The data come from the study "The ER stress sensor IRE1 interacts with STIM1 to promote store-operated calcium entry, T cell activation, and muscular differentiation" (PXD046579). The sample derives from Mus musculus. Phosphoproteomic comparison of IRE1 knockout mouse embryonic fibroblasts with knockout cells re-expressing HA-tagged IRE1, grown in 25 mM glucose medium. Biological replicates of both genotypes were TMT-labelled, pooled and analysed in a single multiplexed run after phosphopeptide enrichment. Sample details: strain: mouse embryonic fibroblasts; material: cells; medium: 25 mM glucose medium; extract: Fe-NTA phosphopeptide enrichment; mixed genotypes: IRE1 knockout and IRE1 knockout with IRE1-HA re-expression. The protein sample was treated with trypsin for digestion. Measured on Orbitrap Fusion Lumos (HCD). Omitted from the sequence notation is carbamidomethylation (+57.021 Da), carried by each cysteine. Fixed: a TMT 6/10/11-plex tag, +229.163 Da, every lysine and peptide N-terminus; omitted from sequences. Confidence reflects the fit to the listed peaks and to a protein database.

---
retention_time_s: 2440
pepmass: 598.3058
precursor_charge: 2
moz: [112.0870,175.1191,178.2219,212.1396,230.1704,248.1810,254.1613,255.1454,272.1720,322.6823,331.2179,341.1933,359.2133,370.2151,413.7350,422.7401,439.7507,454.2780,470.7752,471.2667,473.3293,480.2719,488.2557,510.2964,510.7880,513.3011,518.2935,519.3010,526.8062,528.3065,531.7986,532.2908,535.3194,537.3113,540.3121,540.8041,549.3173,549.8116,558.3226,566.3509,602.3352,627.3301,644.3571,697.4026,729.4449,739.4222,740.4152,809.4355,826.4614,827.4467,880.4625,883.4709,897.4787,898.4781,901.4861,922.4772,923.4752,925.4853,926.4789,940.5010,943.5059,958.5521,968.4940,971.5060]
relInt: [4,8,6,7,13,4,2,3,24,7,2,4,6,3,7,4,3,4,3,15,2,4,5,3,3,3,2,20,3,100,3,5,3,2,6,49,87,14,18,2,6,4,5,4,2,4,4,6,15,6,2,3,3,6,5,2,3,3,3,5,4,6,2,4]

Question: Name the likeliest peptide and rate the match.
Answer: EERLS[Phospho]PR, 99%

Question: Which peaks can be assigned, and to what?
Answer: 175.1191 [y1], 272.1720 [y2], 359.2133 [b1], 488.2557 [b2], 644.3571 [b3], 254.1613 [y2-18], 255.1454 [y2-17], 341.1933 [y3-98], 454.2780 [y4-98], 627.3301 [b3-17], 740.4152 [b4-17], 370.2151 [b4-18(2+)], 826.4614 [b5-98], 413.7350 [b5-98(2+)], 331.2179 [a1], 549.3173 [prec-98(2+)], 112.0870 [imm(R-17)], 230.1704 [intact tag]

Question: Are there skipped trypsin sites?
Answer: Cleavage did not occur after R3; the total is 1.

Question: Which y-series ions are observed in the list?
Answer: y1 and y2.